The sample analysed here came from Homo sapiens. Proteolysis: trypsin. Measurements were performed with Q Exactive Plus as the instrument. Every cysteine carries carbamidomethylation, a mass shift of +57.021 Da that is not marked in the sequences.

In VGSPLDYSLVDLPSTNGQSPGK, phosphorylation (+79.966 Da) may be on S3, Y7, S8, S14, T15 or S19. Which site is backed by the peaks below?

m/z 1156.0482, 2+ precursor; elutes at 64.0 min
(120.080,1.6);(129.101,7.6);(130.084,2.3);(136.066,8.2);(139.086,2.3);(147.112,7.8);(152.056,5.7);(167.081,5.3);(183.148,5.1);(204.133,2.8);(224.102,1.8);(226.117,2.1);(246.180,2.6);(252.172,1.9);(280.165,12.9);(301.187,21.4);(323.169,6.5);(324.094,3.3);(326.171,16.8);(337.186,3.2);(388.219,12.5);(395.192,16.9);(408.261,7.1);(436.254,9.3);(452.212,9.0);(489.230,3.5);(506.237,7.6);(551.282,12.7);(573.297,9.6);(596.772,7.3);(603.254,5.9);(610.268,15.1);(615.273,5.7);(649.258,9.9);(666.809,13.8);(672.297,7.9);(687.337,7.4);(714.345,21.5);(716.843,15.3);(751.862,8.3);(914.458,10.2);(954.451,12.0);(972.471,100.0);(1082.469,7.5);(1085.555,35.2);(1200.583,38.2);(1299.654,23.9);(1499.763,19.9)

Modification at S3 explains b3 at 324.094 and b6 at 649.258; modification at Y7 does not. With the modification on S3 there is a fit to b3 at 324.094, b6 at 649.258 and y15 at 1499.763; with it on S8 there is not. The ions y10 at 972.471, y11 at 1085.555 and y12 at 1200.583 fit S3 and not S14. Site = S3; peptide = VGS(ph)PLDYSLVDLPSTNGQSPGK.

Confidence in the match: 99%
Annotation:
mz,ion
147.112,y1
204.133,y2
301.187,y3
388.219,y4
573.297,y6
687.337,y7
972.471,y10
1085.555,y11
1200.583,y12
1299.654,y13
1499.763,y15
324.094,b3
649.258,b6
130.084,y1-NH3
139.086,b2-H2O
226.117,b3-H3PO4
323.169,b4-H3PO4
436.254,b5-H3PO4
551.282,b6-H3PO4
714.345,b7-H3PO4
914.458,b9-H3PO4
129.101,a2
326.171,internal-PLD
489.230,internal-PLDY